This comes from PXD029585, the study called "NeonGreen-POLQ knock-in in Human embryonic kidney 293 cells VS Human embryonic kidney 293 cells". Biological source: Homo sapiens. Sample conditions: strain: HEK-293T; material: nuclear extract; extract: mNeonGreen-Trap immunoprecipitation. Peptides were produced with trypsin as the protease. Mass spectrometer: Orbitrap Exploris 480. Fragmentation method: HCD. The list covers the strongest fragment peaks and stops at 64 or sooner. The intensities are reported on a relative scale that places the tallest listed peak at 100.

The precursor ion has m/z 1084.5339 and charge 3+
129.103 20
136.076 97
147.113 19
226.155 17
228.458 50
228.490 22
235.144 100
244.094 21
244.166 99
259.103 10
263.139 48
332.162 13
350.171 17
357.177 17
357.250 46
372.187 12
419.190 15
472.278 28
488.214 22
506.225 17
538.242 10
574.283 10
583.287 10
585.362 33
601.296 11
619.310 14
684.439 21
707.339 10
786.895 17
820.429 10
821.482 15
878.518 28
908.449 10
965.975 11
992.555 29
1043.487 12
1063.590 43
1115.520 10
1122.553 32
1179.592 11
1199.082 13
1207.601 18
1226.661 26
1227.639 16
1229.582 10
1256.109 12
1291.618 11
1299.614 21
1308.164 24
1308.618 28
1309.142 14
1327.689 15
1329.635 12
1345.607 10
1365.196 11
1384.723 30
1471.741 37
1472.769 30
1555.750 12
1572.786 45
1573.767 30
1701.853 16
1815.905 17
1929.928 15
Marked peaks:
y(1) 147.113
y(2) 244.166
y(3) 357.250
y(4) 472.278
y(5) 585.362
y(6) 684.439
y(7) 821.482
y(8) 878.518
y(9) 992.555
y(10) 1063.590
y(11) 1226.661
y(12) 1327.689
y(13) 1384.723
y(14) 1471.741
y(15) 1572.786
y(15)^2 786.895
y(16) 1701.853
y(17) 1815.905
y(17)^2 908.449
y(18) 1929.928
y(21)^2 1122.553
y(23)^2 1207.601
b(2) 263.139
b(3) 350.171
y(1)-H2O 129.103
y(2)-H2O 226.155
y(15)-NH3 1555.750
y(23)-NH3^2 1199.082
y(24)-NH3^2 1256.109
y(25)-NH3^2 1299.614
b(3)-H2O 332.162
b(4)-H2O 419.190
b(5)-H2O 506.225
b(6)-H2O 619.310
a(2) 235.144
int NE 244.094
int SNG 259.103
int ISNG 372.187
Y immonium 136.076
Interpretation: VYSSSISNGLSNLNNETSGTYANGHVIDLPK
Assignment confidence: 99%
Modified residues: none
Chemical formula: C139H219N39O51
Mass error: +1.7 ppm
Source protein: Nuclear receptor ROR-beta (RORB, Q92753)
Location: 132-162
Organism: Homo sapiens
Precursor neutral mass: 3250.580 Da